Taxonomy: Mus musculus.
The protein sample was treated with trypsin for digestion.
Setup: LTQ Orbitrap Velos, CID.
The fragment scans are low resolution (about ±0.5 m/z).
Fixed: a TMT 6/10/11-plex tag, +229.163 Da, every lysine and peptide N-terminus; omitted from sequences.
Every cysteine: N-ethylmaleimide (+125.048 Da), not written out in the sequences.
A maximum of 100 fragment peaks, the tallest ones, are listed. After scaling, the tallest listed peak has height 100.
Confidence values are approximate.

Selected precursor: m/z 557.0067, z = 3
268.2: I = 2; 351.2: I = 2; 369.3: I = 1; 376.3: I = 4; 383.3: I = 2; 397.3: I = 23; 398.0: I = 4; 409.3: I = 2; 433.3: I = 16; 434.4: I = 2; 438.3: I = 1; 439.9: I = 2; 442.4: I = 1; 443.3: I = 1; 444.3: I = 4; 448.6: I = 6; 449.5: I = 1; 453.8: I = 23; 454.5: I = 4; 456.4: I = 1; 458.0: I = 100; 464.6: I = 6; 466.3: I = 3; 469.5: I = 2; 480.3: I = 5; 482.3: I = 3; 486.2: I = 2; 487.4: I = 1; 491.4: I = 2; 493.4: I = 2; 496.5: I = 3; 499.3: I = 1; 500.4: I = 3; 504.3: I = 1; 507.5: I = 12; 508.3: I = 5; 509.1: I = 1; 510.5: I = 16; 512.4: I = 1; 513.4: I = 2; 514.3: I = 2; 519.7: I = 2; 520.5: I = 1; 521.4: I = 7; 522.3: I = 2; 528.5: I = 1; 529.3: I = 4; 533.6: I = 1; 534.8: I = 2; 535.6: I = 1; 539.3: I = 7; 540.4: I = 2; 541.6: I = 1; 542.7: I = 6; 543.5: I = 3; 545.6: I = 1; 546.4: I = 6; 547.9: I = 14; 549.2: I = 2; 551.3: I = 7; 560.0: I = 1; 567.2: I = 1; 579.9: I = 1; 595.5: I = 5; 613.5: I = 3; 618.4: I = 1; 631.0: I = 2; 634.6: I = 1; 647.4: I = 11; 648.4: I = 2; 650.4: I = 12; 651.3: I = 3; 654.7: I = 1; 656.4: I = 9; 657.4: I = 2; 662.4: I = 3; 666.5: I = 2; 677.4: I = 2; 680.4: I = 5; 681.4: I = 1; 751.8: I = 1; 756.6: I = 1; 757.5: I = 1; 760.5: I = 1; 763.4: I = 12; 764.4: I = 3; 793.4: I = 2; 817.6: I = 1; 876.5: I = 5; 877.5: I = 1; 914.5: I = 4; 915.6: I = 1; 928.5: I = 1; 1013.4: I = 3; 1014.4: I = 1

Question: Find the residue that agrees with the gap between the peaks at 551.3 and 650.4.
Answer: The gap amounts to 99.1; the matching residue is valine (V) at residue mass 99.1.

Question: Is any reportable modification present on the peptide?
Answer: No, none.

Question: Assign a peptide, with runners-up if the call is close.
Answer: VDVLHLLVAAAYR
Posterior probability: 99%
Not ruled out: none

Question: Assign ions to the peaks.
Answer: 397.3 [b5++]; 444.3 [b2+]; 453.8 [b6++]; 480.3 [y4+]; 507.5 [y9++]; 510.5 [b7++]; 551.3 [y5+]; 595.5 [b9++]; 613.5 [y11++]; 631.0 [b10++]; 650.4 [y6+]; 651.3 [y6+ isotope]; 656.4 [b4+]; 763.4 [y7+]; 764.4 [y7+ isotope]; 876.5 [y8+]; 877.5 [y8+ isotope]